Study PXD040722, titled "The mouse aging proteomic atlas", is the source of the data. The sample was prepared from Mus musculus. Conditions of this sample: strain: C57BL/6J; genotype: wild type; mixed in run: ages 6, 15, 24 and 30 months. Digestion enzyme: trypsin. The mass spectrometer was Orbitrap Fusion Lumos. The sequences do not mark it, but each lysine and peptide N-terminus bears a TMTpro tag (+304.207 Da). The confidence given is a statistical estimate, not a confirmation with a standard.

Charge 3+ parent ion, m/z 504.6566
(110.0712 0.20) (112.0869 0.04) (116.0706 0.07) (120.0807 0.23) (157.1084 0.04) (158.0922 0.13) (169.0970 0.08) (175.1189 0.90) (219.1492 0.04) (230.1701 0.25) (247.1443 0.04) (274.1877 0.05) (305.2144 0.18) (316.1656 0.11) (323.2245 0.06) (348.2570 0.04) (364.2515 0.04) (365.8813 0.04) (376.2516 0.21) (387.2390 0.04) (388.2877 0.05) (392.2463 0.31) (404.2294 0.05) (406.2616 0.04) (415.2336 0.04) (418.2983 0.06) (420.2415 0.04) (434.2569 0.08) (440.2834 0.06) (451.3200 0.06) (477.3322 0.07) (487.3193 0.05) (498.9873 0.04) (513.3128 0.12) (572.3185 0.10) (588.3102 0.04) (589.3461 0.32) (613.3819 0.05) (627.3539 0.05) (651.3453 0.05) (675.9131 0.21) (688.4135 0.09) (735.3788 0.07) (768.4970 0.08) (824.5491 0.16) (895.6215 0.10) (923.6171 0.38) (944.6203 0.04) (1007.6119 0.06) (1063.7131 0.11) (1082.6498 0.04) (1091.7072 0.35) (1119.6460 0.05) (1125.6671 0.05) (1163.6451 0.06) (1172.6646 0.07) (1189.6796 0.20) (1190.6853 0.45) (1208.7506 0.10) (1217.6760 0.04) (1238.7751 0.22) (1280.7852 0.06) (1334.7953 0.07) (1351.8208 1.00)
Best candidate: SKVPAFVR
Assignment confidence: 0.99
Also possible: none found
Mods: only the fixed ones; Theoretical neutral mass: 1510.9481 Da; Error: -0.1 ppm; Share of listed intensity explained: 48%; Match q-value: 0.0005; Precursor neutral mass: 1510.948 Da
Peak annotations:
(110.0712 0.20) [?] (112.0869 0.04) [immonium R-NH3] (116.0706 0.07) [?] (120.0807 0.23) [immonium F] (157.1084 0.04) [y1-H2O] (158.0922 0.13) [y1-NH3] (169.0970 0.08) [PA internal] (175.1189 0.90) [y1] (219.1492 0.04) [FV-CO internal] (230.1701 0.25) [?] (247.1443 0.04) [FV internal] (274.1877 0.05) [y2] (305.2144 0.18) [intact tag] (316.1656 0.11) [PAF internal] (323.2245 0.06) [?] (348.2570 0.04) [?] (364.2515 0.04) [a1] (365.8813 0.04) [?] (376.2516 0.21) [?] (387.2390 0.04) [?] (388.2877 0.05) [?] (392.2463 0.31) [b1] (404.2294 0.05) [y3-NH3] (406.2616 0.04) [?] (415.2336 0.04) [VPAF internal] (418.2983 0.06) [?] (420.2415 0.04) [?] (434.2569 0.08) [?] (440.2834 0.06) [?] (451.3200 0.06) [?] (477.3322 0.07) [?] (487.3193 0.05) [?] (498.9873 0.04) [?] (513.3128 0.12) [?] (572.3185 0.10) [y5-NH3] (588.3102 0.04) [?] (589.3461 0.32) [y5] (613.3819 0.05) [?] (627.3539 0.05) [?] (651.3453 0.05) [?] (675.9131 0.21) [?] (688.4135 0.09) [y6] (735.3788 0.07) [?] (768.4970 0.08) [?] (824.5491 0.16) [b2] (895.6215 0.10) [a3] (923.6171 0.38) [b3] (944.6203 0.04) [?] (1007.6119 0.06) [?] (1063.7131 0.11) [a5] (1082.6498 0.04) [?] (1091.7072 0.35) [b5] (1119.6460 0.05) [?] (1125.6671 0.05) [?] (1163.6451 0.06) [?] (1172.6646 0.07) [?] (1189.6796 0.20) [?] (1190.6853 0.45) [?] (1208.7506 0.10) [?] (1217.6760 0.04) [?] (1238.7751 0.22) [b6] (1280.7852 0.06) [?] (1334.7953 0.07) [?] (1351.8208 1.00) [?]